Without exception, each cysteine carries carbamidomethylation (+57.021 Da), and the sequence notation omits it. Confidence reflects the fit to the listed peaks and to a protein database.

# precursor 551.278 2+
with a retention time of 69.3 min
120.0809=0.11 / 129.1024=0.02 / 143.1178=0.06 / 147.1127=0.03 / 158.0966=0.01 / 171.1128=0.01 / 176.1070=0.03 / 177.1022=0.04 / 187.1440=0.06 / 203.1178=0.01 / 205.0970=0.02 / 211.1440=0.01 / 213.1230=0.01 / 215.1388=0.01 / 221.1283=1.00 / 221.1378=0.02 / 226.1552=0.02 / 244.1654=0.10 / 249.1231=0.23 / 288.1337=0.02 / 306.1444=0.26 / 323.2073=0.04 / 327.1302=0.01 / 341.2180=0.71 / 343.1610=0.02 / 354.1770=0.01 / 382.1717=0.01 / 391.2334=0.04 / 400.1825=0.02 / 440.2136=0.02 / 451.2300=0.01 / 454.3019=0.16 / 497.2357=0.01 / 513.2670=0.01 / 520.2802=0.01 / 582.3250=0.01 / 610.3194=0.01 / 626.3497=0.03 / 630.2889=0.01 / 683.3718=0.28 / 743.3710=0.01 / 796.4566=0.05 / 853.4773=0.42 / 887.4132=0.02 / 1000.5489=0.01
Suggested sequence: TIYDFVSEK (confidence 90%)
Calculated monoisotopic mass: 1100.5390 Da; Explained intensity: 6%; Backbone bonds with an ion: 2 of 8; From protein: DNA-directed RNA polymerase subunit (A0A0F7SPB4); Species: Phaffia rhodozyma; Order taken from the database: T1-I2, Y3-E8
Identified fragments:
ion	m/z
immonium F	120.0809
y1-H2O	129.1024
y1	147.1127
a2	187.1440
b2	215.1388
y7	887.4132
Apparently also in the isolation window: TFGIGGDLPPK (2+, m/z 551.30): y2 244.1654, b2 249.1231, b3 306.1444, y3 341.2180, y4 454.3019, y6 626.3497, y7 683.3718, y8 796.4566, y9 853.4773, y10 1000.5489

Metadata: Source species: Phaffia rhodozyma. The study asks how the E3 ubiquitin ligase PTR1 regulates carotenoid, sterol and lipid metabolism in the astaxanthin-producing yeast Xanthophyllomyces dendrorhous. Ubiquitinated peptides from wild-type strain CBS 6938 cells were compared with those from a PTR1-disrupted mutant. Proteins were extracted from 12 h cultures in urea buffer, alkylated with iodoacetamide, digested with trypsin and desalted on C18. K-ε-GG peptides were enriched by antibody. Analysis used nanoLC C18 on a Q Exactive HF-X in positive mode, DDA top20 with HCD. Sample details: strain: CBS 6938; genotype: wild type; material: cells; time: 12 h culture; extract: K-ε-GG ubiquitin remnant peptide enrichment. Proteolysis: trypsin. Precursors were fragmented using HCD; instrument: Q Exactive HF-X.